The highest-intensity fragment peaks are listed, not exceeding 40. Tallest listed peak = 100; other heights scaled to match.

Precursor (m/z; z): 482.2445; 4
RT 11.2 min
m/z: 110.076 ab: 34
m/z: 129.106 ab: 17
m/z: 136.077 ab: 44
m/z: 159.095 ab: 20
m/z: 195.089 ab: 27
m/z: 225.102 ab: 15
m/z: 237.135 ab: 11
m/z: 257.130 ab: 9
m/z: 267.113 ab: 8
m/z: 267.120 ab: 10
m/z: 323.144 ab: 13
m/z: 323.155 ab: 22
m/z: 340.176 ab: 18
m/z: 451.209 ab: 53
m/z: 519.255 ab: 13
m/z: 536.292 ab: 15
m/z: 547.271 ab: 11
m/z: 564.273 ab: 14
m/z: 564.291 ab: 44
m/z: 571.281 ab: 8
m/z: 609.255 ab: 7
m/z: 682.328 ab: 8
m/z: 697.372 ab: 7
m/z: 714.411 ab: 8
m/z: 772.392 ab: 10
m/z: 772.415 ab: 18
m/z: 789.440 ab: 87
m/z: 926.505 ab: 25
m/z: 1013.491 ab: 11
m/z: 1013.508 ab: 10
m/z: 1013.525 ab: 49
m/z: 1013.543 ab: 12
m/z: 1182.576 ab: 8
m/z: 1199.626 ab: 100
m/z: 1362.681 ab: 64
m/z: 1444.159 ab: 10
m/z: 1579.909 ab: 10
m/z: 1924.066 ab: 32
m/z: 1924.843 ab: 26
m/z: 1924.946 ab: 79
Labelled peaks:
y5 536.292
y7 +PR 789.440
y8 +H 926.505
y9 +S 1013.525
y10 +W 1199.626
y11 +Y 1362.681
b2 +GH 195.089
b3 +Q 323.144
b4 +Q 451.209
b5 +L 564.291
y5-NH3 519.255
y7-NH3 772.415
y10-NH3 1182.576
b5-NH3 547.271
SH internal 225.102
QQ internal 257.130
PRKFGQ internal 714.411
Imm-Y 136.077
Imm-W 159.095
Proposed peptide: GHQQLYWSHPRKFGQG - 0.99
Theoretical neutral mass: 1924.9445 Da; Bond coverage: 9 of 15; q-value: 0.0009; Species: Homo sapiens; Order taken from the database: G1-H2, P10-R11, K12-G16

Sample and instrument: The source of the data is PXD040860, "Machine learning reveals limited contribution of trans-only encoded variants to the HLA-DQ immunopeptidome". In terms of species, the sample is from Homo sapiens. Recorded for this sample: run type: fraction series; strain: IHW09100; material: HLA-homozygous B lymphoblastoid cells; medium: RPMI with 15% fetal bovine serum and sodium pyruvate; extract: HLA-DQ-bound peptides (SPVL3 antibody affinity eluate); fraction: RP-HPLC fraction 19. There was no protease digestion in this experiment. The instrument in this experiment was TripleTOF 5600.